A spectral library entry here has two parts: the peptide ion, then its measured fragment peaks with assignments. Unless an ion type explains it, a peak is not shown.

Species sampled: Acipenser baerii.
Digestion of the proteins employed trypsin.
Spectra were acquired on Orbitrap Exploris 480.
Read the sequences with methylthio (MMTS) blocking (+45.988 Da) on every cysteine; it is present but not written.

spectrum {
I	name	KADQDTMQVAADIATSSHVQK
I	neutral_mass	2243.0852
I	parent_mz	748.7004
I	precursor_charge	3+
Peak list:
m/z 918.395 (100) (b8)
m/z 857.445 (71) (y8)
m/z 1274.574 (46) (b12)
m/z 786.412 (42) (y7)
m/z 1085.549 (41) (y10)
m/z 790.343 (37) (b7)
m/z 1017.470 (33) (b9)
m/z 110.071 (32) (immonium H)
m/z 1156.595 (31) (y11)
m/z 101.072 (31) (immonium Q)
m/z 659.302 (28) (b6)
m/z 685.367 (28) (y6)
m/z 1227.634 (25) (y12)
m/z 970.533 (19) (y9)
m/z 147.112 (16) (y1)
m/z 104.053 (16) (immonium M)
m/z 544.753 (16) (b10²⁺)
m/z 459.702 (13) (b8²⁺)
m/z 171.113 (6) (VA internal)
}
ID confidence: almost certain